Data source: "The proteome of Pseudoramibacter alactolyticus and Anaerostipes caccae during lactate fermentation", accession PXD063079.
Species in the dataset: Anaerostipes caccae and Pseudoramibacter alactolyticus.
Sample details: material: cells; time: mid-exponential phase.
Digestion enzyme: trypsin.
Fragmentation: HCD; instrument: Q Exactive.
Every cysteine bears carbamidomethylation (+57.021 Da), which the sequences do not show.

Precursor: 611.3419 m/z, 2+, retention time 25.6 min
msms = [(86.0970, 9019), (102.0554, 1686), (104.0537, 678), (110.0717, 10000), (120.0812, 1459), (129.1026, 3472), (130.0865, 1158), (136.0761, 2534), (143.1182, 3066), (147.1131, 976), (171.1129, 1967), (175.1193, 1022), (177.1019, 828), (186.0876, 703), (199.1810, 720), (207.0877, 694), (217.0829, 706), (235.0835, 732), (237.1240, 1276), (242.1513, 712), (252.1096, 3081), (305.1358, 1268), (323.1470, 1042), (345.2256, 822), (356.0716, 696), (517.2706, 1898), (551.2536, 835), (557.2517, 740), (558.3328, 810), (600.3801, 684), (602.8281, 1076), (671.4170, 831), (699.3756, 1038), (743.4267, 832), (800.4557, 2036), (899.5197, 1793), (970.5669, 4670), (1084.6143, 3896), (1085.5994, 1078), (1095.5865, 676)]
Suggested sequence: HNAVEINVLGR, probability 0.99
Mods: none
Molecular formula: C52H88N18O16
Monoisotopic mass: 1220.6626 Da
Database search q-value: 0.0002
From protein: Repressor LexA (ANACAC_00815, B0MB88)
Observed mass: 1220.669 Da
Order not shown by the fragments: N7-V8, L9-G10
Assigned peaks:
| m/z | ion |
|---|---|
| 110.0717 | immonium H |
| 86.0970 | immonium L/I |
| 970.5669 | y9 |
| 1084.6143 | y10 |
| 252.1096 | b2 |
| 143.1182 | internal AV-CO |
| 800.4557 | y7 |
| 171.1129 | internal AV |
| 899.5197 | y8 |
| 102.0554 | immonium E |
| 305.1358 | b3-H2O |
| 602.8281 | parent-NH3^2 |
| 323.1470 | b3 |
| 175.1193 | y1 |
| 551.2536 | b5 |
| 671.4170 | y6 |
| 345.2256 | y3 |
| 558.3328 | y5 |
| 235.0835 | b2-NH3 |
| 186.0876 | internal NA |